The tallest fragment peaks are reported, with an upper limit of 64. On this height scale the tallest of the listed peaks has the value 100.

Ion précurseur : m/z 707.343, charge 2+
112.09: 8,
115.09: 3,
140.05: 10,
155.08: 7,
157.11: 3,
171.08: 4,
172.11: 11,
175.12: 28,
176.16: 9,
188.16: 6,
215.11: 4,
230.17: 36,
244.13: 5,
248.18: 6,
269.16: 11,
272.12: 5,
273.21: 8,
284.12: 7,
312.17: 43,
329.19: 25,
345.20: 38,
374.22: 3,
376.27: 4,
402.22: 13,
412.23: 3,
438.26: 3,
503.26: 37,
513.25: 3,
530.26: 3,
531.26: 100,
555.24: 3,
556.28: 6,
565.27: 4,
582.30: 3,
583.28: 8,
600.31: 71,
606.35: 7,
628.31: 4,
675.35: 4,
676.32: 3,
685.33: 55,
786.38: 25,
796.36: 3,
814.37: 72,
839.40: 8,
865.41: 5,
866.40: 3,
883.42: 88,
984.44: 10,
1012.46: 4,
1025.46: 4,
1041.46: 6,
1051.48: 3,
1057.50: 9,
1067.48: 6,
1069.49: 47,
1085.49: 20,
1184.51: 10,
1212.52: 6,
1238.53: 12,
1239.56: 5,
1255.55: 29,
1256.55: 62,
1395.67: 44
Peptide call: [+229.1629]-DGEPGEP[+15.9949]GTPGR [0.70]
Fragment assignments:
  175.12 y1
  329.19 y3
  600.31 y6
  786.38 y8
  883.42 y9
  1012.46 y10
  1069.49 y11
  345.20 b1
  402.22 b2
  531.26 b3
  628.31 b4
  685.33 b5
  814.37 b6
  984.44 b8
  1085.49 b9
  1239.56 b11
  157.11 y1-18
  215.11 y2-17
  312.17 y3-17
  412.23 y4-18
  582.30 y6-18
  583.28 y6-17
  865.41 y9-18
  866.40 y9-17
  1051.48 y11-18
  513.25 b3-18
  796.36 b6-18
  1067.48 b9-18
  374.22 a2
  503.26 a3
  1057.50 a9
  155.08 int PG
  171.08 int P[+15.9949]G
  272.12 int P[+15.9949]GT
  284.12 int GEP
  555.24 int PGEP[+15.9949]GT
  112.09 imm. R-17
  230.17 cleaved tag

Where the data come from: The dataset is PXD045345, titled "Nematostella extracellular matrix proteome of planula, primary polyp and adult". The sample is from Nematostella vectensis. Proteolysis: trypsin. What were the spectra measured on? Q Exactive.